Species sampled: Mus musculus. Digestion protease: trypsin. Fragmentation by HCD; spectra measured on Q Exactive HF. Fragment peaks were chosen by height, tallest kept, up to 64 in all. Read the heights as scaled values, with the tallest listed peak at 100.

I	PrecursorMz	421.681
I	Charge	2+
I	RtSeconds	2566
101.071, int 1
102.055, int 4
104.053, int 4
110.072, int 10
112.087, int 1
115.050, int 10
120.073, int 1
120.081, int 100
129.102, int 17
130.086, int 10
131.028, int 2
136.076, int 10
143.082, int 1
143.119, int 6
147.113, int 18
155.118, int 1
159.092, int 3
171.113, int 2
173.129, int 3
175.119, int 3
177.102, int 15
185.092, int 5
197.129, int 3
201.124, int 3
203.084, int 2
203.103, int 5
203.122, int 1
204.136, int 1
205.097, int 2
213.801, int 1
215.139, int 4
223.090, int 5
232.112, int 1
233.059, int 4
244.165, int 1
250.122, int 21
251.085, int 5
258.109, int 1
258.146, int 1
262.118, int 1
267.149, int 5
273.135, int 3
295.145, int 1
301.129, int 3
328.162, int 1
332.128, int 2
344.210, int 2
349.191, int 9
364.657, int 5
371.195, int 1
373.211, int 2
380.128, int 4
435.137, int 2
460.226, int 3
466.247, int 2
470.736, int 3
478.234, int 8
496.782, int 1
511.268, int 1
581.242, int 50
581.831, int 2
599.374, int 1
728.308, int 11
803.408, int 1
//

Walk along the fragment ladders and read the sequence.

Precursor m/z = 421.681, charge = 2+, neutral mass = 841.347 Da.

y ladder, starting at 19.018 for water plus a proton, read from the C-terminus:
y1 147.113: +128.095 = K
y2 250.122: +103.009 = C
y3 349.191: +99.069 = V
y4 478.234: +129.043 = E
y5 581.242: +103.008 = C
y6 728.308: +147.066 = F
Step from the last y ion to MH+: 114.05 = possibly N, or G + G

The b ions, taken from the N-terminus, build up from a proton (1.007):
b 115.050: +114.043 = possibly N, or G + G
b 262.118: +147.068 = F

What the steps support is [gap 114.043]FCEVCK; they leave the rest open.

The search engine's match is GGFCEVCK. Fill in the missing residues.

114.043: GG, 114.043 by calculation
Its calculated mass is 841.346 Da, and the precursor gives 841.347.

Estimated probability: 0.99
Assigned peaks: 120.081 is immonium F | 581.242 is y5 | 250.122 is y2 | 147.113 is y1 | 129.102 is y1-H2O | 177.102 is internal-GF-CO | 728.308 is y6 | 130.086 is y1-NH3 | 115.050 is b2 | 349.191 is y3 | 478.234 is y4 | 223.090 is internal-FC-CO | 364.657 is y6^2+ | 251.085 is internal-FC | 233.059 is internal-CE | 102.055 is immonium E | 380.128 is internal-FCE | 460.226 is y4-H2O | 332.128 is internal-CEV | 435.137 is internal-CEVC | 205.097 is internal-GF | 203.084 is internal-VC | 232.112 is y2-H2O | 262.118 is b3